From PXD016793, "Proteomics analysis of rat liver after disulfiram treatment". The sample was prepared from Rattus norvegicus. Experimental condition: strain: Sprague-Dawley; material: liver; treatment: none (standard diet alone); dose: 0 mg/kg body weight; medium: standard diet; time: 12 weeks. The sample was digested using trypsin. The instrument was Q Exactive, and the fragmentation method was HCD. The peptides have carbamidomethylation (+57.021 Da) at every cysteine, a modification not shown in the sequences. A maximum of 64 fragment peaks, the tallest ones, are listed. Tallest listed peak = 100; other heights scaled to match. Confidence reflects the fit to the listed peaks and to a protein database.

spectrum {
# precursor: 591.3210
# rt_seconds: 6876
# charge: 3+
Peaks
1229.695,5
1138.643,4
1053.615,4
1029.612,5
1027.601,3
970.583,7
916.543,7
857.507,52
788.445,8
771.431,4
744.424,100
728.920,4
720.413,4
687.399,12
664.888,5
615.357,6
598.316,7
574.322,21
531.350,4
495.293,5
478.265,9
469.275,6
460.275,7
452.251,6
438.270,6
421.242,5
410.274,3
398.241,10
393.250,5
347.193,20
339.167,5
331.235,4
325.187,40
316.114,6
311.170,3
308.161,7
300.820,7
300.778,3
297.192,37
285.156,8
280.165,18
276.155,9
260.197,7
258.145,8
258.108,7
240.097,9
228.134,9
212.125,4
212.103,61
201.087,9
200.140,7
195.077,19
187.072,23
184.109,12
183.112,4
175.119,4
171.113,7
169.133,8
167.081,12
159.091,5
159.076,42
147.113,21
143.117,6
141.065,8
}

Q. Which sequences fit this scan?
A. DAEQVAELKQELSALK
Certainty: 99%

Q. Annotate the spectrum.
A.
y1	147.113
a2	159.076
b2	187.072
y2	260.197
b3	316.114
y3	331.235
y5	531.350
y11(2+)	615.357
y12(2+)	664.888
y13-NH3(2+)	720.413
y13(2+)	728.920
y7-NH3	771.431
y7	788.445
y8	916.543
y9	1029.612
y11	1229.695

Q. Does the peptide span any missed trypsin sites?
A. The peptide has 1, after K9.

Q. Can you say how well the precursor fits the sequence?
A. Error in ppm: +2.7 (calculated m/z 591.3194).